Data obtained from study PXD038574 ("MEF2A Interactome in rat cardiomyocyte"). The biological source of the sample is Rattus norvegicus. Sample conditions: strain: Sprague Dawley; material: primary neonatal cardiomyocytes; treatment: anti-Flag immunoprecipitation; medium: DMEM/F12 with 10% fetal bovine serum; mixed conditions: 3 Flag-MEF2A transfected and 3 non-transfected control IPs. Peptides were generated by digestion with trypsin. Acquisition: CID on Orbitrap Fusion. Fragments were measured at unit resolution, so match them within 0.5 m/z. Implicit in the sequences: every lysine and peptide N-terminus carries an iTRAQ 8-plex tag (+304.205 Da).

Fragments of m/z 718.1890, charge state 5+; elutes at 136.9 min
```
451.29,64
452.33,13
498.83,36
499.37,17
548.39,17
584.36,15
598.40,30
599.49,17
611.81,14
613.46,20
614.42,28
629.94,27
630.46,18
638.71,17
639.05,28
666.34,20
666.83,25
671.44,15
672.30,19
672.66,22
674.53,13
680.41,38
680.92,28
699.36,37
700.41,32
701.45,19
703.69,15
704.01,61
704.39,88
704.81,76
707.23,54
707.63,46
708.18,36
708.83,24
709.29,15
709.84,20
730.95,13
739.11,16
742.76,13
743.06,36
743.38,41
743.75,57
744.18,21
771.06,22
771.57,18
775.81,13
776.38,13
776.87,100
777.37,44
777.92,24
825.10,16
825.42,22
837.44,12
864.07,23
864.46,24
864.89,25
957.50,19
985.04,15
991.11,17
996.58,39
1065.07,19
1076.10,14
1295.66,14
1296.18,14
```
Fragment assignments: 451.29 -> y1 | 598.40 -> y2 | 699.36 -> y3 | 996.58 -> y6 | 548.39 -> y7^2 | 629.94 -> y8^2 | 680.41 -> y9^2 | 837.44 -> y12^2 | 1065.07 -> b13^2 | 1296.18 -> b17^2 | 776.38 -> b4-NH3 | 452.33 -> y1 M+1
Leading candidate: N[+0.9840]EDEDSPNKLYTLVTYVPVTTFK [0.40] / NEDEDSPNKLYTLVTYVPVTTFK isolated at M+1 [0.20] / NEDEDSPN[+0.9840]KLYTLVTYVPVTTFK [0.15]